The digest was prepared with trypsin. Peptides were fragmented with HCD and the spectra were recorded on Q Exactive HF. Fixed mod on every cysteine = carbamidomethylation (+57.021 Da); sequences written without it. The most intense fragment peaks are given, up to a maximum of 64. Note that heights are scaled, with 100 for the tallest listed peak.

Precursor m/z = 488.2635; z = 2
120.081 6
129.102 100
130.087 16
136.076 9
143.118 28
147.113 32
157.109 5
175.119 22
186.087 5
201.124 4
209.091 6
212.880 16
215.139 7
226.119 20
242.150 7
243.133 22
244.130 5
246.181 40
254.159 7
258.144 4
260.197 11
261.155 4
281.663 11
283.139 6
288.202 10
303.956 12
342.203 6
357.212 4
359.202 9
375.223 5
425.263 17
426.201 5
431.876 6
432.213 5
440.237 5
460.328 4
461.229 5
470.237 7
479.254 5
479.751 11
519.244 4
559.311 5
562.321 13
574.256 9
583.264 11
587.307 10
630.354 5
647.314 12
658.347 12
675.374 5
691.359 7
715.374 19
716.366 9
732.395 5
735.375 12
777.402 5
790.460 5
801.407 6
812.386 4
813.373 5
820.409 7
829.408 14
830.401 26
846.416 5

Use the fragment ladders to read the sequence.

The precursor ion (m/z 488.2635, charge 2+) has a neutral mass of 974.512 Da.

b series, read from the N-terminus, starting from a proton (1.007):
b2 254.159: +253.152 = a gap consistent with P + R
b3 440.237: +186.078 = W
b4 587.307: +147.070 = F
b5 658.347: +71.040 = A
b6 715.374: +57.027 = G
b7 829.408: +114.034 = N
From the last b ion to the whole peptide (MH+ - H2O): 128.10 = K

Sequence with mass gaps: {253.152}WFAGNK.

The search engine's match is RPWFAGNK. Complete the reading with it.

RP weighs 253.154, for the gap of 253.152.
The whole peptide comes to 974.509 Da, against 974.512 measured.

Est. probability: 0.99
Fragment assignments: 120.081 (immonium F), 129.102 (y1-H2O), 130.087 (y1-NH3), 147.113 (y1), 244.130 (y2-NH3), 254.159 (b2), 261.155 (y2), 440.237 (b3), 479.254 (prec-H2O 2+), 479.751 (prec-NH3 2+), 559.311 (a4), 587.307 (b4), 658.347 (b5), 715.374 (b6), 812.386 (b7-NH3), 829.408 (b7)